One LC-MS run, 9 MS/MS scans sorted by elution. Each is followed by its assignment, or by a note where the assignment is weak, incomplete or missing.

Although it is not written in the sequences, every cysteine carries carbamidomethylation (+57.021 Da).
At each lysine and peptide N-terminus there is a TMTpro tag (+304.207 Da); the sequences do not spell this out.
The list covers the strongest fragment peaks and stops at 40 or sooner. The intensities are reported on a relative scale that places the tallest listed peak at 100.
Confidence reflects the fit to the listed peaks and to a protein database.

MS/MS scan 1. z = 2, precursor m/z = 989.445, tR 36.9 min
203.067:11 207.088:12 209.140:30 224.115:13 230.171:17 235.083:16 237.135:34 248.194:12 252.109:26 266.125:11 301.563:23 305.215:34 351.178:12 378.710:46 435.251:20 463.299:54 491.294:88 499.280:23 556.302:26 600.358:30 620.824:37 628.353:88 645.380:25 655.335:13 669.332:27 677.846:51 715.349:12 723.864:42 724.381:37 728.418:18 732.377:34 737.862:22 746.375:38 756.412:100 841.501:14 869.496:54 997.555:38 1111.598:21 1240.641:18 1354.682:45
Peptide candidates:
1. WHQLQNENHVSS[Phospho]D | favoured
2. WHQLQNENHVS[Phospho]SD | outside chance
Observed mass: 1976.875 Da
Peak annotations for the leading candidate: b1+ +W at 491.29, b2+ +H at 628.35, b3+ +Q at 756.41, b4+ +L at 869.50, b5+ +Q at 997.56, b6+ +N at 1111.60, b6++ at 556.30, b7+ +E at 1240.64, b7++ at 620.82, b8+ +N at 1354.68, b8++ at 677.85, b9++ +H at 746.38, y2-H3PO4+ at 203.07, b8-NH3++ at 669.33, b9-NH3++ at 737.86, a1+ at 463.30, a2+ at 600.36, a3+ at 728.42, a4+ at 841.50, internal HV-CO at 209.14, internal NH-CO at 224.12, internal HV at 237.14, internal NH at 252.11, internal HQ at 266.13, internal NHV at 351.18, intact tag at 305.22

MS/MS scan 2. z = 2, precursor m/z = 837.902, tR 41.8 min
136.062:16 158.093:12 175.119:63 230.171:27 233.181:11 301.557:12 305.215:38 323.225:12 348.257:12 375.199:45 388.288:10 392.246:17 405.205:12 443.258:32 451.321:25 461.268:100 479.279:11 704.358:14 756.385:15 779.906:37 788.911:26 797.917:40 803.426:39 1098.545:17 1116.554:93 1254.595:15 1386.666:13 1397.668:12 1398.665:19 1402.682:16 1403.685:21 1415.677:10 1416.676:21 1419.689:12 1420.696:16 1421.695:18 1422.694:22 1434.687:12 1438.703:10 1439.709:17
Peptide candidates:
1. SS[Phospho]PSEVSLEAER | probable
2. SSPS[Phospho]EVSLEAER | outside chance
Observed mass: 1673.789 Da
Peak annotations for the leading candidate: y1+ +R at 175.12, y3+ +AE at 375.20, y6+ +SLE at 704.36, y7+ +V at 803.43, y10+ +PSE at 1116.55, b1+ +S at 392.25, y1-NH3+ at 158.09, y10-H2O+ at 1098.55, b2-H3PO4+ at 461.27, p-H3PO4++ at 788.91, intact tag at 305.22

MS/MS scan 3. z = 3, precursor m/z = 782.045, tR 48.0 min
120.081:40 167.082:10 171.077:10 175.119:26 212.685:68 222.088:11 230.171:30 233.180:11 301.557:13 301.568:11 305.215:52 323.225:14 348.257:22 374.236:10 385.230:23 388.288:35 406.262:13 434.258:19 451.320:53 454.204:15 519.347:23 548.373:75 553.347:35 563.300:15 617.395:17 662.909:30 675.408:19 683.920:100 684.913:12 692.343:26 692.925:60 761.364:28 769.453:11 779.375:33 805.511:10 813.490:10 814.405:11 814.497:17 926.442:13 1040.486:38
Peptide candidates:
1. EEESFNIQNSM[Oxidation]S[Phospho]PK | probable
Observed mass: 2343.113 Da
Peak annotations: y1+ +K at 451.32, y2+ +P at 548.37, b1+ +E at 434.26, b2+ +E at 563.30, b3+ +E at 692.34, b4+ +S at 779.38, b5+ +F at 926.44, b6+ +N at 1040.49, y3-H3PO4+ at 617.40, b4-H2O+ at 761.36, a1+ at 406.26, immonium F at 120.08, intact tag at 305.22

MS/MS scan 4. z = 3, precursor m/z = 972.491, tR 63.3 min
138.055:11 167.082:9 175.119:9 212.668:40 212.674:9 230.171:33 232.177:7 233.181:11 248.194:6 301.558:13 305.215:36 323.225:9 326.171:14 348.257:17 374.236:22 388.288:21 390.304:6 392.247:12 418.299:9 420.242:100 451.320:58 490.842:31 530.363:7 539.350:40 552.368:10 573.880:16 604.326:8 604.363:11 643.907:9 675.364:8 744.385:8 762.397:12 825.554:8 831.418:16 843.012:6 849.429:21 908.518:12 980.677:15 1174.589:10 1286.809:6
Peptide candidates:
1. DPSASSPLDSTAAS[Phospho]PS[Phospho]PKK | favoured
2. DPSASSPLDS[Phospho]TAASPS[Phospho]PKK | outside chance
3. DPSASSPLDST[Phospho]AASPS[Phospho]PKK | outside chance
Observed mass: 2914.451 Da
Peak annotations for the leading candidate: y1+ +K at 451.32, y3+ +PK at 980.68, y3++ at 490.84, b1+ +D at 420.24, b3+ +PS at 604.33, b4+ +A at 675.36, b5+ +S at 762.40, b6+ +S at 849.43, b9+ +PLD at 1174.59, y5-H3PO4++ at 573.88, b5-H2O+ at 744.39, b6-H2O+ at 831.42, a1+ at 392.25, internal PLD at 326.17, internal PK at 530.36, intact tag at 305.22

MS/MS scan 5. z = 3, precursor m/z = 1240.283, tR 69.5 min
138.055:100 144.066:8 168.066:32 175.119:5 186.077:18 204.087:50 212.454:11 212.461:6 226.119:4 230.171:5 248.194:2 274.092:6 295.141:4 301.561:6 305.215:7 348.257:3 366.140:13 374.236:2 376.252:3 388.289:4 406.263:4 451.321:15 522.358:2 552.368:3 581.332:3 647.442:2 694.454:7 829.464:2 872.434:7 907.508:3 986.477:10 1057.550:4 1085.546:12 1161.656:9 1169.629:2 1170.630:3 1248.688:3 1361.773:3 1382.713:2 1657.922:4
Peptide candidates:
1. TSTYDNVPTS[Phospho]PQSQGNPAGALSPPASDSKR | uncertain
2. TSTYDNVPTSPQS[Phospho]QGNPAGALSPPASDSKR | outside chance
3. TSTYDNVPT[Phospho]SPQSQGNPAGALSPPASDSKR | outside chance
Observed mass: 3717.827 Da
Peak annotations for the leading candidate: y1+ +R at 175.12, y3+ +SK at 694.45, y8+ at 1161.66, y8++ at 581.33, y9+ +S at 1248.69, y10+ +L at 1361.77, y14+ at 1657.92, y14++ at 829.46, b1+ +T at 406.26, b5+ at 872.43, b6+ +N at 986.48, b7+ +V at 1085.55, a7+ at 1057.55, intact tag at 305.22

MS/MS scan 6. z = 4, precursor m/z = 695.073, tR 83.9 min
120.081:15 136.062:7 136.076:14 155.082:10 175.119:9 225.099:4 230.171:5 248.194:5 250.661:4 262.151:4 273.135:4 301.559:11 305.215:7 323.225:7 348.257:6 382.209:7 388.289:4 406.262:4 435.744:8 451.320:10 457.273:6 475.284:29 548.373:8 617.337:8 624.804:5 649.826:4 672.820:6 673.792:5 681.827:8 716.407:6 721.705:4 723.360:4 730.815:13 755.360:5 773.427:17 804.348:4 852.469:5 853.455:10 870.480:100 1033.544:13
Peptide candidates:
1. TS[Phospho]PM[Oxidation]SHSFANFHYPGVQNLSR | favoured
2. TSPM[Oxidation]SHS[Phospho]FANFHYPGVQNLSR | outside chance
3. TSPM[Oxidation]S[Phospho]HSFANFHYPGVQNLSR | outside chance
Observed mass: 2776.263 Da
Peak annotations for the leading candidate: y1+ +R at 175.12, y2+ +S at 262.15, y5+ +QNL at 617.34, y6+ +V at 716.41, y7+ +G at 773.43, y8+ +P at 870.48, y8++ at 435.74, y9+ +Y at 1033.54, b1+ +T at 406.26, b9++ at 673.79, b10++ +N at 730.82, b11++ +F at 804.35, y8-H2O+ at 852.47, y8-NH3+ at 853.46, b2-H3PO4+ at 475.28, b9-H3PO4++ at 624.80, b10-H3PO4++ at 681.83, b11-H3PO4++ at 755.36, internal PG at 155.08, internal SH at 225.10, internal PGVQ at 382.21, immonium F at 120.08, immonium Y at 136.08, intact tag at 305.22

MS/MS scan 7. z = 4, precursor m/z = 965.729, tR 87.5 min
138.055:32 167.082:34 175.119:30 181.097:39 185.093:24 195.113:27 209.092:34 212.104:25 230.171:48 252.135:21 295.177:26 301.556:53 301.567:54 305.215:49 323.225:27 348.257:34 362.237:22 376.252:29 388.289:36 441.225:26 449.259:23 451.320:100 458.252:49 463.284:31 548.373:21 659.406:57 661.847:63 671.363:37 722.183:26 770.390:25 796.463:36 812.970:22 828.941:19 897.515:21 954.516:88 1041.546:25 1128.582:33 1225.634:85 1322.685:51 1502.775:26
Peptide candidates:
1. GTPVHTPKES[Phospho]PAGTPNPT[Phospho]PPSSPSVGGVPWR | uncertain
2. GTPVHTPKES[Phospho]PAGT[Phospho]PNPTPPSSPSVGGVPWR | outside chance
Observed mass: 3858.887 Da
Peak annotations for the leading candidate: y1+ +R at 175.12, y3+ +PW at 458.25, y6+ +GGV at 671.36, y9+ +PSV at 954.52, y10+ +S at 1041.55, y11+ +S at 1128.58, y12+ +P at 1225.63, y13+ +P at 1322.69, y13++ at 661.85, b1+ +G at 362.24, b2+ +T at 463.28, b4+ +PV at 659.41, b5+ +H at 796.46, b6+ +T at 897.52, b6++ at 449.26, y3-NH3+ at 441.23, y15-H3PO4+ at 1502.78, b10-H3PO4++ at 812.97, internal PS-H2O at 167.08, internal PS at 185.09, internal PP at 195.11, internal PN at 212.10, intact tag at 305.22

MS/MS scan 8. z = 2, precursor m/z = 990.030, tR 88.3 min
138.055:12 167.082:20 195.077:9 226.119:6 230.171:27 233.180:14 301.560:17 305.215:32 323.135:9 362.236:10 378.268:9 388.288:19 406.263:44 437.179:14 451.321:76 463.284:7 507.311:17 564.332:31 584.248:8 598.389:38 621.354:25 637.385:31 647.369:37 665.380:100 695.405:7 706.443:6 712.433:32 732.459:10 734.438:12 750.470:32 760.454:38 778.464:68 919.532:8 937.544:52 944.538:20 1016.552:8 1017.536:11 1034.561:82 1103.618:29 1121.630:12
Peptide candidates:
1. TTGTLPS[Phospho]PQNFK | secure
Observed mass: 1978.045 Da
Peak annotations: y1+ +K at 451.32, y2+ +F at 598.39, y3+ +N at 712.43, y5+ +PQ at 937.54, b1+ +T at 406.26, b2+ +T at 507.31, b3+ +G at 564.33, b4+ +T at 665.38, b5+ +L at 778.46, y3-NH3+ at 695.41, y7-H3PO4+ at 1103.62, b4-H2O+ at 647.37, b5-H2O+ at 760.45, b7-H3PO4+ at 944.54, a1+ at 378.27, a4+ at 637.39, a5+ at 750.47, internal PQ at 226.12, intact tag at 305.22

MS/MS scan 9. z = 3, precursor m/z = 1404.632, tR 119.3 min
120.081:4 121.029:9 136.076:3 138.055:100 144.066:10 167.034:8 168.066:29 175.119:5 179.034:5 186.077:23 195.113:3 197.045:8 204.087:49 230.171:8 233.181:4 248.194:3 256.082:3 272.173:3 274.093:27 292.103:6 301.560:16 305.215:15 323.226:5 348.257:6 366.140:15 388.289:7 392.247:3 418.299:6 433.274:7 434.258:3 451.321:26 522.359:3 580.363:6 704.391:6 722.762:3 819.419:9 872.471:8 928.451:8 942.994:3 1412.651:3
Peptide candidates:
1. QGVDDIEKFEDEGAGFEES[Phospho]S[Phospho]ETGDYEEK | outside chance
2. QGVDDIEKFEDEGAGFEES[Phospho]SET[Phospho]GDYEEK | outside chance
3. QGVDDIEKFEDEGAGFEESS[Phospho]ET[Phospho]GDYEEK | outside chance
Observed mass: 4210.874 Da
Peak annotations for the leading candidate: y1+ +K at 451.32, y2+ +E at 580.36, y4+ +YE at 872.47, b1+ +Q at 433.27, b4+ +GVD at 704.39, b5+ +D at 819.42, b11++ at 942.99, immonium F at 120.08, immonium Y at 136.08, intact tag at 305.22

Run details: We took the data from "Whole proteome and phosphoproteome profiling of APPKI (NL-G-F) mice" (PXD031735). Material from Mus musculus was analysed. Sample details: material: brain. Protein digestion was performed with trypsin. For these measurements the instrument was Q Exactive HF and fragmentation was done by HCD.